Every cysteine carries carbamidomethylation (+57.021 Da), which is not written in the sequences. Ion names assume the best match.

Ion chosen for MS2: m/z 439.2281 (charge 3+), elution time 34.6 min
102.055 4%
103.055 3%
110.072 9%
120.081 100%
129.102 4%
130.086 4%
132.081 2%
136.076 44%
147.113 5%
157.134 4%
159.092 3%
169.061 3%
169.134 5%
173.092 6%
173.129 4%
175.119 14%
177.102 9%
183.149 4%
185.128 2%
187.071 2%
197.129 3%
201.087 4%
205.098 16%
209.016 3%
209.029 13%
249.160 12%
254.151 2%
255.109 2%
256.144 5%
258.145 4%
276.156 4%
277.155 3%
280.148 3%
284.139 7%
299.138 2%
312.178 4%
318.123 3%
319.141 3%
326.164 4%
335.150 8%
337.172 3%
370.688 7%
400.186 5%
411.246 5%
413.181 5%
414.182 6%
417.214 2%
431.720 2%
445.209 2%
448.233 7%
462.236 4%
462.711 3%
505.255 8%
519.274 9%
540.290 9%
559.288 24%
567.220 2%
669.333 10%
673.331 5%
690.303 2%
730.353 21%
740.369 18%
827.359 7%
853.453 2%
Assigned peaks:
175.119 y1 +R
312.178 y2 +H
411.246 y3 +V
540.290 y4 +E
669.333 y5 +E
740.369 y6 +A
370.688 y6(2+)
853.453 y7 +I
187.071 b2 +EG
326.164 y5-H2O(2+)
169.061 b2-H2O
445.209 b4-H2O
102.055 a1
110.072 imm. H
136.076 imm. Y
Likeliest peptide: EGLYIAEEVHR (confidence 99%)
Mods: none; Calculated mass: 1314.6568 Da; Intensity explained: 27%; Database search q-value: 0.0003; Measured neutral mass: 1314.662 Da; Order not shown by the fragments: E1-G2, L3-Y4
Looks chimeric with: FGNPWEK, 2+, precursor 439.21. Ions: y1 147.113, b2 205.098, y2 276.156, b3 319.141, y3 462.236, y4 559.288, y5 673.331, y6 730.353

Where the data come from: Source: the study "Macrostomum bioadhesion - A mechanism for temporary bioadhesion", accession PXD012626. The sample is from Macrostomum lignano. Footprint, tail tissue or PNA pull-down proteins reduced (DTT), alkylated (iodoacetamide), digested with trypsin, chymotrypsin, V8, LysC or LysN, ZipTip C18 cleanup; nano-HPLC C18 column coupled to Q Exactive. Sample details: strain: DV1; material: tail tissue; extract: deglycosylated. Protein cleavage by trypsin. Fragmentation: HCD; instrument: Q Exactive.